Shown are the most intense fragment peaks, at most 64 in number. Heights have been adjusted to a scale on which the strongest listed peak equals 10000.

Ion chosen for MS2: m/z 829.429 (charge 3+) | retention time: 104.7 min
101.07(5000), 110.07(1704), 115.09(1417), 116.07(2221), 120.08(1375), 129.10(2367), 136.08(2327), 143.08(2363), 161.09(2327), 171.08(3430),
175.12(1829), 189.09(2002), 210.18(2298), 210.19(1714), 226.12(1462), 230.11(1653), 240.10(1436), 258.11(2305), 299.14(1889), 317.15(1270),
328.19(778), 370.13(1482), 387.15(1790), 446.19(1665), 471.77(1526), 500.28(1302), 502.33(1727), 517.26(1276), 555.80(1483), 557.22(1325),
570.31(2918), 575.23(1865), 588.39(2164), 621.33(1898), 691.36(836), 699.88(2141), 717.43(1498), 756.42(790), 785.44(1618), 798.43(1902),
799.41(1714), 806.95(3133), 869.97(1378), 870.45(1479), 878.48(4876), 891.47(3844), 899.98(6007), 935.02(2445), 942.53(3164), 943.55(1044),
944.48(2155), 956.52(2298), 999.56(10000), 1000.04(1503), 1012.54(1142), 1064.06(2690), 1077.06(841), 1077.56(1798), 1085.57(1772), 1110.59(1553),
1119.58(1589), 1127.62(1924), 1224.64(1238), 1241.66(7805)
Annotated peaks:
ion	m/z
y5	588.39
y6	717.43
y8	942.53
y8++	471.77
y9	999.56
y9++	500.28
y10	1127.62
y12++	699.88
y13++	756.42
y14++	806.95
y15++	899.98
y16++	956.52
y18++	1085.57
b2	189.09
b3	317.15
b4	446.19
b5	575.23
y1-H2O	129.10
y10-NH3	1110.59
y10-NH3++	555.80
y11-H2O	1224.64
y12-NH3++	691.36
y14-NH3++	798.43
y15-NH3++	891.47
y17-NH3++	1012.54
y18-NH3++	1077.06
b2-H2O	171.08
b3-H2O	299.14
b5-H2O	557.22
a2	161.09
internal-PQ	226.12
internal-TQ	230.11
internal-QE-H2O	240.10
internal-QE	258.11
internal-QEE	387.15
immonium Q	101.07
y18-NH3++ iso1	1077.56
Potential peptides: {"STQEEIWTLRN[+0.9840]QGPQESVVRK": 0.45, "STQEEIWTLR[+0.9840]NQGPQESVVRK": 0.45, "STQEEIWTLRNQ[+0.9840]GPQESVVRK": 0.05}
Measured neutral mass: 2485.265 Da

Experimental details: The origin of the sample is Homo sapiens. Recorded for this sample: material: stimulated saliva; extract: LysC and trypsin digest; method: nano-LC C18 reversed phase, Q Exactive HF, top12 DDA HCD. The sample was digested using trypsin. The experiment used HCD for fragmentation.